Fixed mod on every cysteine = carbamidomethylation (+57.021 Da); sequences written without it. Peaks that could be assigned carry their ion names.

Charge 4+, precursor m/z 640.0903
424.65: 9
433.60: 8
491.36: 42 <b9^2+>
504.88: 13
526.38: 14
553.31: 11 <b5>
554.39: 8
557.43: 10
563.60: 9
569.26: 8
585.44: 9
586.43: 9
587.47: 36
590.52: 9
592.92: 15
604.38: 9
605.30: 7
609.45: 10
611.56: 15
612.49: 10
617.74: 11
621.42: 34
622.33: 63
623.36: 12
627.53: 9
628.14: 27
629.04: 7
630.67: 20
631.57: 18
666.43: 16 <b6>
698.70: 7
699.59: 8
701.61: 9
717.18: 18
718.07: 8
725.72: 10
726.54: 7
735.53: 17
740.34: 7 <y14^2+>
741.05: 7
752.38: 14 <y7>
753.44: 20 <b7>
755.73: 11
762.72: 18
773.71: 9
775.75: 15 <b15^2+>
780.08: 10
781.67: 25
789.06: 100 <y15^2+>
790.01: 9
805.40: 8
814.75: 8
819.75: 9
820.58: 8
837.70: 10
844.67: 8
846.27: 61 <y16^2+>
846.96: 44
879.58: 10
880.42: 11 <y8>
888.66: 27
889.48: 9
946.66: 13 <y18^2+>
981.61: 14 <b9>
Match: LRSPVISIDPPSSTVQQGQDASFK
Certainty: 0.99
Alternative assignments: none
Mods: none; Bond coverage: 9 of 23; Species: Homo sapiens; Order not shown by the fragments: L1-V5, P11-V15, G18-K24

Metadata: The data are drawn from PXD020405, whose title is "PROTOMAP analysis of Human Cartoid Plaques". The sample derives from Homo sapiens. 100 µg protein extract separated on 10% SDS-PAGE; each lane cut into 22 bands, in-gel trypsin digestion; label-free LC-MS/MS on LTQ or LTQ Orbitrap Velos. Recorded for this sample: material: carotid atherosclerotic plaque tissue; clinical group: carotid atherosclerosis; method: SDS-PAGE in-gel tryptic digest, label-free LC-MS/MS; fraction: gel band 1. Protein digestion was performed with trypsin. Note that fragmentation was by CID. Fragment masses are of low resolution, good to about 0.5 m/z.